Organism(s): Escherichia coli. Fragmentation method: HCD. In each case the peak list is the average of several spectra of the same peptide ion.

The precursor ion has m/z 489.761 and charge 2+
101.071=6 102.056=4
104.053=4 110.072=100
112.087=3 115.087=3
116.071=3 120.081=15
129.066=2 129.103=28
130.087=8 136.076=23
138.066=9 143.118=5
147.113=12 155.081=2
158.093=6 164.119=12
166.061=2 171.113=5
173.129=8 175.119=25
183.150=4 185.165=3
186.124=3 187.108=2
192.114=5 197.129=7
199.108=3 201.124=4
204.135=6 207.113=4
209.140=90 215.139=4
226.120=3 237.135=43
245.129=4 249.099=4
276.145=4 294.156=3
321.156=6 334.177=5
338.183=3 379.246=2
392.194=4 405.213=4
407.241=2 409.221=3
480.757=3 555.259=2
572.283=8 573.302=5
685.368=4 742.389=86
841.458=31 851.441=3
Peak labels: immonium H = 110.07, a2 = 209.14, y6 = 742.39, b2 = 237.14, y7 = 841.46, y1 = 175.12, immonium Y = 136.08, y4 = 572.28, y2-NH3 = 321.16, y1-NH3 = 158.09, int. GI-CO = 143.12, int. GI = 171.11, int. GIY = 334.18, y3-NH3 = 392.19, int. GIYA = 405.21, b3-H2O = 276.15, y5 = 685.37, y3 = 409.22, precursor-H2O++ = 480.76, immonium R-NH3 = 112.09, b3 = 294.16, y2 = 338.18, y4-NH3 = 555.26, b4 = 407.24, a4 = 379.25
Sequence: HVGIYAYR
Probability correct: 99%
Other contenders: nothing close